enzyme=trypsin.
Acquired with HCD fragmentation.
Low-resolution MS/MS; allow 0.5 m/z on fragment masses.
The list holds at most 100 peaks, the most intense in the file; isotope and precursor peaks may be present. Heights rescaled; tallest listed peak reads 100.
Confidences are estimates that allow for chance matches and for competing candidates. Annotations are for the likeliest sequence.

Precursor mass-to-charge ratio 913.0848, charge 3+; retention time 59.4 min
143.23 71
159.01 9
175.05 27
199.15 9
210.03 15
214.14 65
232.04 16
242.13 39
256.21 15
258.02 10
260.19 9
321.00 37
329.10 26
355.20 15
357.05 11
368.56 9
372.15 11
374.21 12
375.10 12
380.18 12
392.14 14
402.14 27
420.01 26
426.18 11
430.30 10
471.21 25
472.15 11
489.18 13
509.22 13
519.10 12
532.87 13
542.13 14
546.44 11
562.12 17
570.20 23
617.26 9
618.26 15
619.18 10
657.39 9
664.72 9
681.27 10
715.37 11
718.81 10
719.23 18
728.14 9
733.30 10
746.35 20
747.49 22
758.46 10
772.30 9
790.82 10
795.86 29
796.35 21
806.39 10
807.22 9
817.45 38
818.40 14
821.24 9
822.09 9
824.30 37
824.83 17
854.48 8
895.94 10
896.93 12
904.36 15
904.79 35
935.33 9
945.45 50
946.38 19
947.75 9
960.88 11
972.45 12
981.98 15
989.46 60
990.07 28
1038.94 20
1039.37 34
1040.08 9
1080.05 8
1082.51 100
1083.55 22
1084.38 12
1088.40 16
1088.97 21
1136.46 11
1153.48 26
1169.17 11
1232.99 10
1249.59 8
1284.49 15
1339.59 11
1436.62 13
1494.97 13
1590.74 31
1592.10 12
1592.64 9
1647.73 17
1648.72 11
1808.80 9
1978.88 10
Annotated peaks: a1 143.23, imm. W 159.01, y1 175.05, a2 214.14, b2 242.13, a3 374.21, b3 402.14, y4-18 471.21, y4-18 isotope 472.15, y4 489.18, b4 562.12, y5 618.26, y12^2 718.81, y6 746.35, y13^2 747.49, y14^2 795.86, y7 or b7 817.45, y15^2 824.30, b16^2 896.93, y16^2 904.79, y8 945.45, y8 isotope 946.38, y17^2 or b17^2 960.88, y18^2 989.46, y19^2 1039.37, y9 1082.51, y9 isotope 1083.55, y20^2 1088.97, y10-17 1136.46, y10 1153.48, y11 1339.59, y12 1436.62, y14 1590.74, y15 1647.73, y15 isotope 1648.72
Best hit: [Carbamidomethyl]-LAC[Carbamidomethyl]C[Carbamidomethyl]VVGLC[Carbamidomethyl]GPGPWAHQAQENAER
Reliability: 0.75